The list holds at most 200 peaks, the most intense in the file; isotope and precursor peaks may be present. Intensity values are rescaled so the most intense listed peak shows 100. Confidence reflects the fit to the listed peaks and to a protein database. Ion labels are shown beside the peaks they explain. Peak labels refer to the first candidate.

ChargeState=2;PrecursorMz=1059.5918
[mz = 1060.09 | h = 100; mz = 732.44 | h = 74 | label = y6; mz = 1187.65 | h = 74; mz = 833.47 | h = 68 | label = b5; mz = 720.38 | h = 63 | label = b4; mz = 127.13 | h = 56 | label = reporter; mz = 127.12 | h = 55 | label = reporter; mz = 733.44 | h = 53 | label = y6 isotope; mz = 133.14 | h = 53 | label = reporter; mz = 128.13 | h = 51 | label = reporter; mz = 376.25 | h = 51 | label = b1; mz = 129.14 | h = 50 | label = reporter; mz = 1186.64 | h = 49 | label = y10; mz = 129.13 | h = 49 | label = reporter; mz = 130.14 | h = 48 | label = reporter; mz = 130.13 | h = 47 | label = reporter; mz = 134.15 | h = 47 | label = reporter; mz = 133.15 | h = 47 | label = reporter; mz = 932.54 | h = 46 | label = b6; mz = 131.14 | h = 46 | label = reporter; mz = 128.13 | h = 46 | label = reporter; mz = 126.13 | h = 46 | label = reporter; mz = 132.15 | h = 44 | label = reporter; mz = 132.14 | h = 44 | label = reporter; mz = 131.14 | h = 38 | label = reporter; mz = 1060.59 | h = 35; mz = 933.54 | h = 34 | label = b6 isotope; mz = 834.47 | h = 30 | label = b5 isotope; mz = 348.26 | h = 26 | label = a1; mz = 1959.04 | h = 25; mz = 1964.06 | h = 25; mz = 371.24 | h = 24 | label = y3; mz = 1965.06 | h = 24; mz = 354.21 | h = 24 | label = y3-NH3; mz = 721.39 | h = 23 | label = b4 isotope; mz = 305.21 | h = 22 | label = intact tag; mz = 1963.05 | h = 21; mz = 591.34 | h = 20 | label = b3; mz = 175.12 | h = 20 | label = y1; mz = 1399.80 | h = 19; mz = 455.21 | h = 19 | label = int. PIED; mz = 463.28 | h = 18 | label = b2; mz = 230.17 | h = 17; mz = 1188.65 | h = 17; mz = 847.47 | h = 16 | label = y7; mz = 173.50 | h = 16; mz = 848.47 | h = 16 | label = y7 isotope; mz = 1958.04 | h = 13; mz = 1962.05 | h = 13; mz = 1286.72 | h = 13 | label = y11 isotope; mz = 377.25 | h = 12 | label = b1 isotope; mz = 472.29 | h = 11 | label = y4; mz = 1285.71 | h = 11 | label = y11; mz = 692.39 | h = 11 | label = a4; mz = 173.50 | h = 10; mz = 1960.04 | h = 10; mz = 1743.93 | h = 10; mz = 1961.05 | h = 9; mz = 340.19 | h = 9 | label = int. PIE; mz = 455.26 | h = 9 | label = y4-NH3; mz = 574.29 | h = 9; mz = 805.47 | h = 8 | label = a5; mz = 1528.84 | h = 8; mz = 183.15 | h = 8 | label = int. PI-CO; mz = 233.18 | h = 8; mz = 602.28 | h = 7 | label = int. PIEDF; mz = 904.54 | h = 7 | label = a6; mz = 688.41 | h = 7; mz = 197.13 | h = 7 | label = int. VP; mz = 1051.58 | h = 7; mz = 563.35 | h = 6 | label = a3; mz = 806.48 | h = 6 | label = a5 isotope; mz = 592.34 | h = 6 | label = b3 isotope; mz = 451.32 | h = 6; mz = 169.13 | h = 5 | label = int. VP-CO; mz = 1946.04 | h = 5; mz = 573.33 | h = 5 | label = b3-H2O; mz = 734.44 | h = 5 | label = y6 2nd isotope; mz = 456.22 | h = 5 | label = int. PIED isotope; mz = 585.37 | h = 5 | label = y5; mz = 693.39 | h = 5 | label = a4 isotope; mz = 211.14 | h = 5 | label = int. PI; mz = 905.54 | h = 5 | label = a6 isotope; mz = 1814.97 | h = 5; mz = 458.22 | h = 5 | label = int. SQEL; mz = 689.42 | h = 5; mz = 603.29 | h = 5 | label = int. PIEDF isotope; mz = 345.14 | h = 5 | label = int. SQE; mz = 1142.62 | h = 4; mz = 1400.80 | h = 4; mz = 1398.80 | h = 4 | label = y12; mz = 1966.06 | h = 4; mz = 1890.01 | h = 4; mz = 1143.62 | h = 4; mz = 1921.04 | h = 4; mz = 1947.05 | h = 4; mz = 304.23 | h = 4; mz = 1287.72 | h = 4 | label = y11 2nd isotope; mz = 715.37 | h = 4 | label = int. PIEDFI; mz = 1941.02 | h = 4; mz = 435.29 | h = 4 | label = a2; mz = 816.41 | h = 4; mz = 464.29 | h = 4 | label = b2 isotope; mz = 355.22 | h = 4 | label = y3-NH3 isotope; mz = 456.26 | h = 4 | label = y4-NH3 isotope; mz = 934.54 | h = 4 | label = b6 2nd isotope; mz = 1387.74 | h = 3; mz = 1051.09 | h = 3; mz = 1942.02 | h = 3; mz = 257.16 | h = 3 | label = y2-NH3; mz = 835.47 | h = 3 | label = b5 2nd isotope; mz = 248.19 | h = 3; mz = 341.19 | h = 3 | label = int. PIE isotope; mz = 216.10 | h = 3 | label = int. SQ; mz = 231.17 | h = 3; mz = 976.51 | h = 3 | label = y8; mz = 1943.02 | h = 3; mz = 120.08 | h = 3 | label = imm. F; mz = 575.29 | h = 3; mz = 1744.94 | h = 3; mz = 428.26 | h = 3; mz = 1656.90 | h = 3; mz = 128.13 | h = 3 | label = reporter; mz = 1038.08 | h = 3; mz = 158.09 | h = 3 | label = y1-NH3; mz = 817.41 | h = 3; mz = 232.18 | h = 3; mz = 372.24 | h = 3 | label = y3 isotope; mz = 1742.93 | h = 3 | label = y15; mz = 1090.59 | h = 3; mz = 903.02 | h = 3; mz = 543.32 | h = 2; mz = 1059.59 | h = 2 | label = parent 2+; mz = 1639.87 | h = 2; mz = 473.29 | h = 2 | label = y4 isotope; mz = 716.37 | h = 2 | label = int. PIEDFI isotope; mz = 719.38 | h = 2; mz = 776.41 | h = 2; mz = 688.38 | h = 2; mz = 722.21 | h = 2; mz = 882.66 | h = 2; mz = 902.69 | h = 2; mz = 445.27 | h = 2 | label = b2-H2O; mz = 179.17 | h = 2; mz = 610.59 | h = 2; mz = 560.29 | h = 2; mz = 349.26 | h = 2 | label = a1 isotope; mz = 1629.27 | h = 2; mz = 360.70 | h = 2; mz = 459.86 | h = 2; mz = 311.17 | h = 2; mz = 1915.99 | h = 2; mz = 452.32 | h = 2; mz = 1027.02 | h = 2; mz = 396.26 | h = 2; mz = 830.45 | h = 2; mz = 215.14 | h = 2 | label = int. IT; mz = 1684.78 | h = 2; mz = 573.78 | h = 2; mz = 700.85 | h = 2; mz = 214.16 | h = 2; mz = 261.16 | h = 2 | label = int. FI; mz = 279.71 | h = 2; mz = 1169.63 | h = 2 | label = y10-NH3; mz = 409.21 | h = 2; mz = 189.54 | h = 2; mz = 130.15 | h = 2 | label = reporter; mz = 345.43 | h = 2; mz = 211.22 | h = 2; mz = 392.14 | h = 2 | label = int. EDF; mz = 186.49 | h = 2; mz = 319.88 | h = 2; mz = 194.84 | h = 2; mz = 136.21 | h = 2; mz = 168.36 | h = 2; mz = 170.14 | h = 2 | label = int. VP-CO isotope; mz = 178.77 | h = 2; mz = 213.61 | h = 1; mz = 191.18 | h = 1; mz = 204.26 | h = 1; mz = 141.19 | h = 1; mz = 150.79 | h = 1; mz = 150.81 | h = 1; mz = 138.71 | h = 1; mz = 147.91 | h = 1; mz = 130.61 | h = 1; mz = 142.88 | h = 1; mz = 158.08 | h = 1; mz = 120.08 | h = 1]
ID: [+304.2071]-ASQELVPIEDFITPVR
Certainty: 99%
Not ruled out: none close
Calculated mass: 2117.1693 Da
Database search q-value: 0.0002

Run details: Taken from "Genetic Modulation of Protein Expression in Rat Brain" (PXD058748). Sample from Rattus norvegicus. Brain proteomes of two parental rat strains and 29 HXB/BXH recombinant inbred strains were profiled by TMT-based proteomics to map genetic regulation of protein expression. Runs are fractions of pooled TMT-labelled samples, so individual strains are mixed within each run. Conditions of this sample: material: whole brain. Digested with trypsin. Spectra were recorded on Orbitrap Fusion using HCD fragmentation.